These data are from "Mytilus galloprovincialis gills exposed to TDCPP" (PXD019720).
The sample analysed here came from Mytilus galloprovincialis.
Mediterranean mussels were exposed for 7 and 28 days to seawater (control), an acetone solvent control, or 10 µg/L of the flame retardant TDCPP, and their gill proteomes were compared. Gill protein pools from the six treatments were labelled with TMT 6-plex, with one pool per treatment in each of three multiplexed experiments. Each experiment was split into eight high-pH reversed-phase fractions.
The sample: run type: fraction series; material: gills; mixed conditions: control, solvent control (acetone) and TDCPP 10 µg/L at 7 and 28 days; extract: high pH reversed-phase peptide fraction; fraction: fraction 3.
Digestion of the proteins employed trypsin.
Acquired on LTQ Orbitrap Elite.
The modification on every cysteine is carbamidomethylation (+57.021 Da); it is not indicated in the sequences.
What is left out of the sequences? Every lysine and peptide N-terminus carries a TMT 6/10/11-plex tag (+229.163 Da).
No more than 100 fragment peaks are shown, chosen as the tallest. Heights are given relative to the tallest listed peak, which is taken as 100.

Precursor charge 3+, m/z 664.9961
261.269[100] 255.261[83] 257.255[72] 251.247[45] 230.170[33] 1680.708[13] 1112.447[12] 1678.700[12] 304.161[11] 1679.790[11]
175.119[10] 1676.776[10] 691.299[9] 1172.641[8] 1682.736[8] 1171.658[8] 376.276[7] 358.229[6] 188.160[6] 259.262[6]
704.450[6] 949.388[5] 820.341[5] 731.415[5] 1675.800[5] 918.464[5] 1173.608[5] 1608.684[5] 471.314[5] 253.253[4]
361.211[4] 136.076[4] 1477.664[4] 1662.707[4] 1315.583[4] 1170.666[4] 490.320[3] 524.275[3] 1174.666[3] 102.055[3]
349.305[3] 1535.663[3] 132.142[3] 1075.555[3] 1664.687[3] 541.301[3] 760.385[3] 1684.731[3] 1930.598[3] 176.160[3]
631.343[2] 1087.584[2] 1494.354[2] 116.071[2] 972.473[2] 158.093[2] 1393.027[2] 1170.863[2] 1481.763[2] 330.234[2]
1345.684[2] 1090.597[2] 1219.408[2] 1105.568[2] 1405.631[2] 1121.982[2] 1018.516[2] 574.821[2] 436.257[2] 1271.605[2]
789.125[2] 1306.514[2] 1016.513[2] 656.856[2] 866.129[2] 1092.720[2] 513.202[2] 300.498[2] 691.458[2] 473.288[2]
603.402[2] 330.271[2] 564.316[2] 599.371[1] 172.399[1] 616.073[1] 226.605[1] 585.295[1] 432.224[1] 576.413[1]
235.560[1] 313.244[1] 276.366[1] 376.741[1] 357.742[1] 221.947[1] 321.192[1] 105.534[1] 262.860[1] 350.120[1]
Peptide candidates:
* MYKYEEGSNEER, very likely, 90%
Molecular formula: C80[13C]8H135N19[15N]2O29S
Precursor mass error: +0.0 ppm
Intensity explained: 15%
Bonds covered: 8 of 11
Protein match: Transglutaminase 1 (MGAL_10B017019, A0A8B6CK43)
Protein positions: 442-453
Observed mass: 1991.966 Da
Fragment matches:
* 102.06 = Imm-E
* 136.08 = Imm-Y
* 158.09 = y_1-NH3
* 175.12 = y_1
* 230.17 = cleaved tag
* 304.16 = y_2
* 361.21 = b_1
* 524.28 = b_2
* 691.30 = y_6
* 820.34 = y_7
* 949.39 = y_8
* 1112.45 = y_9